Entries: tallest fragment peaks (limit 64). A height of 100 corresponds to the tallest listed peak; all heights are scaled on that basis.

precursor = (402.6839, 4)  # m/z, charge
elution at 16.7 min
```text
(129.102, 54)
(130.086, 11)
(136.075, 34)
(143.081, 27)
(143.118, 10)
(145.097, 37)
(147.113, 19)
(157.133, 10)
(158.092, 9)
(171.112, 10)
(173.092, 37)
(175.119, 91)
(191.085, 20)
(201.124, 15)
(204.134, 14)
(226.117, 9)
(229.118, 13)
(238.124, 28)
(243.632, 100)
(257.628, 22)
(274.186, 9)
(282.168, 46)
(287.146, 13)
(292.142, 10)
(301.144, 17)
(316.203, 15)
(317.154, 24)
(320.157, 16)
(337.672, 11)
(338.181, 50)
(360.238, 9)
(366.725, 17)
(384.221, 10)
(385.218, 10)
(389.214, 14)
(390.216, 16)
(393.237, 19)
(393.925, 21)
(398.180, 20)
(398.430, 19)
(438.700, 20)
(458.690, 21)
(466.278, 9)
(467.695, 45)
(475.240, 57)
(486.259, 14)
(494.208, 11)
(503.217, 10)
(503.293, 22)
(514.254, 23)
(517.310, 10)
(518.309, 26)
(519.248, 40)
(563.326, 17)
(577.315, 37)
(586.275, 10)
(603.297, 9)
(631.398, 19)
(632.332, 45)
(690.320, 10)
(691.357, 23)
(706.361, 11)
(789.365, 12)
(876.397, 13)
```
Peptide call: YRGHSMSDAQHYR
How sure: firm
Calculated mass: 1606.7059 Da | Error: +0.4 ppm | Explained intensity: 38% | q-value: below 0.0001 | Measured neutral mass: 1606.706 Da
Ion assignments: 136.075 imm(Y), 158.092 y1-17, 175.119 y1, 238.124 y3^2, 257.628 b4^2, 292.142 b5-18^2, 301.144 b5^2, 337.672 y5^2, 338.181 y2, 398.180 parent-18^4, 398.430 parent-17^4, 438.700 y7^2, 458.690 b8-18^2, 467.695 b8^2, 475.240 y3, 486.259 a4, 494.208 b9-18^2, 503.217 b9^2, 514.254 b4, 586.275 y4-17, 603.297 y4, 789.365 y6, 876.397 y7

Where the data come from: In terms of species, the sample is from Maribacter sp. MAR_2009_72. Conditions of this sample: strain: MAR_2009_72 (DSM 29384); material: cells; medium: HaHa_100V with 0.3 g/L casamino acids; treatment: galactose; dose: 2 g/L; time: harvest at OD600 0.25. The digesting enzyme was trypsin. Measured on Q Exactive HF (HCD).